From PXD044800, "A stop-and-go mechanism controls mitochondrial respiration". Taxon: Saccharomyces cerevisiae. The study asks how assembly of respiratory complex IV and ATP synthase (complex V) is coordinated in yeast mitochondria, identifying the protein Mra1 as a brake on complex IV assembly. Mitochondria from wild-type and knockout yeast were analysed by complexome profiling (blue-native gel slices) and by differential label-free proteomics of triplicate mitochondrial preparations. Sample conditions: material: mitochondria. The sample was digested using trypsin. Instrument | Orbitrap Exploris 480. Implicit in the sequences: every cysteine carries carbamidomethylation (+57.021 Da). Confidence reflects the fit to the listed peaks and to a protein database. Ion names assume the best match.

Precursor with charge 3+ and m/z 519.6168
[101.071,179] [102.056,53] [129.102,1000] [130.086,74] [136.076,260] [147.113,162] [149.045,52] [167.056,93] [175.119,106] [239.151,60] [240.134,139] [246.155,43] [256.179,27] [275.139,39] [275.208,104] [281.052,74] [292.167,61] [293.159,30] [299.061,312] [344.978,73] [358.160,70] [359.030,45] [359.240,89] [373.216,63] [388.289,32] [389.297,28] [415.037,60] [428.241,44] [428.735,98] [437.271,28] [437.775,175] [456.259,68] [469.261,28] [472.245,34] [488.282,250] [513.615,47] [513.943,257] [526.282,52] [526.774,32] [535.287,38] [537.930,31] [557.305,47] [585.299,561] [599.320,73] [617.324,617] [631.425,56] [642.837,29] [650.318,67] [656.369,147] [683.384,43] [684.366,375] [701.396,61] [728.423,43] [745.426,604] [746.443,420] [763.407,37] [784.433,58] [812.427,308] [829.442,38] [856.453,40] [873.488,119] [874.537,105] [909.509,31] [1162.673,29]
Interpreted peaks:
- 175.119: y1
- 246.155: y2
- 359.240: y3
- 488.282: y4
- 617.324: y5
- 745.426: y6
- 373.216: y6^2+
- 873.488: y7
- 256.179: b2
- 456.259: b4
- 585.299: b5
- 684.366: b6
- 812.427: b7
- 535.287: b9^2+
- 599.320: y5-H2O
- 856.453: y7-NH3
- 428.241: y7-H2O^2+
- 428.735: y7-NH3^2+
- 642.837: y11-NH3^2+
- 239.151: b2-NH3
- 526.282: b9-H2O^2+
- 526.774: b9-NH3^2+
- 557.305: a5
- 656.369: a6
- 784.433: a7
- 513.615: precursor-H2O^3+
- 513.943: precursor-NH3^3+
- 358.160: internal EEV
- 101.071: immonium Q
- 102.056: immonium E
Rank 1: VRAEEVQKEELAR
Conf.: 99%
PTMs: none
Chemical formula: C65H113N21O23
Calculated mass: 1555.8318 Da
Bond coverage: 10 of 12
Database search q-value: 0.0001
Source protein: Assembly factor CBP4 (CBP4, P37267)
Protein positions: 103-115
Species: Saccharomyces cerevisiae